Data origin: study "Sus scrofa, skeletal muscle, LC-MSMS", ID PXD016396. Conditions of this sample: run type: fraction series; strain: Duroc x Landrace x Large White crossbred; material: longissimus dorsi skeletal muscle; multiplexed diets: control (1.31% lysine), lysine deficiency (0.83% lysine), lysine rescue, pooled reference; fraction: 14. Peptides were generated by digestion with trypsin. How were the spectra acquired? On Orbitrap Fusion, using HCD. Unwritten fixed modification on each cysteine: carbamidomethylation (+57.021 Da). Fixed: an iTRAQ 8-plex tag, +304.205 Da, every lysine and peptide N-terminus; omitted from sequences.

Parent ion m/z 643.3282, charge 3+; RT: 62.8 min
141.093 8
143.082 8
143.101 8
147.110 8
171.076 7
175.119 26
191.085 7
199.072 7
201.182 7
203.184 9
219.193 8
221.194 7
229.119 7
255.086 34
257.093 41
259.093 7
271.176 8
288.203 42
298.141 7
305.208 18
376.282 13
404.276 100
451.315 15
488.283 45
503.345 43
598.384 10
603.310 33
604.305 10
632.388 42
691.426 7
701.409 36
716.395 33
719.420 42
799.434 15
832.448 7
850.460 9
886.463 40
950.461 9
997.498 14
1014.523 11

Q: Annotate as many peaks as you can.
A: 175.119 = y(1) +R, 288.203 = y(2) +I, 488.283 = y(4) +AE, 603.310 = y(5) +D, 716.395 = y(6) +L, 950.461 = y(8) +SM(+15.99), 404.276 = b(1) +V, 503.345 = b(2) +V, 632.388 = b(3) +E, 719.420 = b(4) +S, 850.460 = b(5) +M, 271.176 = y(2)-NH3, 799.434 = y(7)-CH4SO, 886.463 = y(8)-CH4SO, 1014.523 = y(9)-CH4SO, 701.409 = b(4)-H2O, 832.448 = b(5)-H2O, 376.282 = a(1), 691.426 = a(4), 229.119 = int VE

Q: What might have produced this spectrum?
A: VVESMQSM(+15.99)LDAEIR
Chance of being right: 99%

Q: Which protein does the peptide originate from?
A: Myosin-2 (MYH2, Q9TV63), residues 1597 to 1610; it is shared, with other genes numbering 10.